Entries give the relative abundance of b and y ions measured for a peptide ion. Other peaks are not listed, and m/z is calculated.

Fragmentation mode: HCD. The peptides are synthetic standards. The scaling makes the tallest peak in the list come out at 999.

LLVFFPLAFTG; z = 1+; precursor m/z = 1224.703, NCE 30
177.087 80 y2
227.175 410 b2
324.155 50 y3
326.244 559 b3
395.193 40 y4
473.312 280 b4
508.277 20 y5
605.329 999 y6
620.381 120 b5
717.433 100 b6
752.398 210 y7
830.517 20 b7
899.466 10 y8
901.555 100 b8

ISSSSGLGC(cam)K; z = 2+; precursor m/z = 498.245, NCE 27
147.113 50 y1
201.123 470 b2
288.155 10 b3
307.143 40 y2
364.165 170 y3
375.187 10 b4
398.187 20 y8 2+
441.703 50 y9 2+
477.249 50 y4
519.241 10 b6
534.270 160 y5
621.302 250 y6
632.325 10 b7
708.334 230 y7
795.367 999 y8
882.399 989 y9

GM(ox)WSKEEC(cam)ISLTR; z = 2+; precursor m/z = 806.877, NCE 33
175.119 210 y1
205.064 380 b2
276.167 80 y2
389.251 80 y3
391.143 100 b3
476.283 290 y4
478.175 80 b4
568.292 230 y9 2+
589.367 100 y5
611.808 260 y10 2+
704.848 370 y11 2+
735.313 40 b6
749.397 340 y6
778.366 50 y12 2+
878.440 519 y7
1007.483 999 y8
1135.578 460 y9
1222.610 659 y10
1408.689 230 y11

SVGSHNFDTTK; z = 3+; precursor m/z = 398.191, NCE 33
147.113 999 y1
175.108 70 y3 2+
187.108 380 b2
248.160 599 y2
349.208 689 y3
363.177 20 y6 2+
431.706 949 y7 2+
464.235 270 y4
475.222 220 y8 2+
503.733 519 y9 2+
553.267 40 y10 2+
611.304 320 y5
725.346 679 y6
862.405 90 y7

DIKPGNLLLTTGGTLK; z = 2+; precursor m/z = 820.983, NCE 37
147.113 260 y1
229.118 70 b2
260.197 210 y2
357.213 20 b3
361.245 80 y3
418.266 130 y4
454.266 60 b4
475.287 320 y5
576.335 430 y6
625.330 20 b6
642.880 80 y13 2+
677.383 749 y7
706.927 240 y14 2+
738.414 40 b7
790.467 589 y8
851.499 30 b8
903.551 400 y9
964.583 30 b9
1016.635 130 y10
1130.678 90 y11
1187.699 190 y12
1284.752 999 y13
1412.847 30 y14

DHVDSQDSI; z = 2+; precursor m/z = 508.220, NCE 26
132.102 559 y1
219.134 689 y2
253.093 210 b2
399.157 210 b7 2+
442.673 210 b8 2+
467.188 330 b4
554.221 170 b5
664.278 200 y6
682.279 350 b6
797.306 999 b7
884.338 669 b8

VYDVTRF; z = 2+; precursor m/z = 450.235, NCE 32
263.139 60 b2
322.187 20 y2
378.166 50 b3
423.235 110 y3
522.303 360 y4
637.330 999 y5
800.394 490 y6

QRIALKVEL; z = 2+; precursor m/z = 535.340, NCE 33
132.102 160 y1
261.145 80 y2
285.167 60 b2
355.737 70 b6 2+
360.213 30 y3
398.251 40 b3
405.271 480 b7 2+
469.288 190 b4
469.793 360 b8 2+
488.308 50 y4
582.372 819 b5
672.429 20 y6
710.467 999 b6
785.513 20 y7
809.536 320 b7
938.578 20 b8

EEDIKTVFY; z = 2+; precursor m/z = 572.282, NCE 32
182.081 999 y1
259.092 90 b2
329.150 500 y2
374.119 100 b3
487.203 50 b4
615.298 40 b5
657.361 240 y5
716.346 100 b6
770.445 80 y6
815.415 100 b7
885.472 90 y7
962.483 60 b8

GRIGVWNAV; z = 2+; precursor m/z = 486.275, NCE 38
118.086 400 y1
189.123 240 y2
214.130 200 b2
327.214 40 b3
335.195 40 b6 2+
384.235 220 b4
392.217 100 b7 2+
427.735 50 b8 2+
483.304 999 b5
669.383 480 b6
783.426 859 b7
854.463 70 b8

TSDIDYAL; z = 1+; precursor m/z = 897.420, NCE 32
132.102 40 y1
189.087 120 b2
203.139 100 y2
304.114 999 b3
417.198 160 b4
532.225 350 b5
695.288 80 b6
766.325 90 b7

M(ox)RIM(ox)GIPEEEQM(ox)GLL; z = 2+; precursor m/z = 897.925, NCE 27
245.186 20 y2
304.144 20 b2
417.228 20 b3
449.243 50 y4
545.257 10 b9 2+
564.263 60 b4
577.301 40 y5
609.778 20 b10 2+
621.285 20 b5
673.808 70 b11 2+
734.369 999 b6
747.325 180 b12 2+
775.836 200 b13 2+
831.422 10 b7
832.378 60 b14 2+
960.464 60 b8
1061.482 240 y9
1089.507 60 b9
1218.549 80 b10
1346.608 70 b11
1550.665 10 b13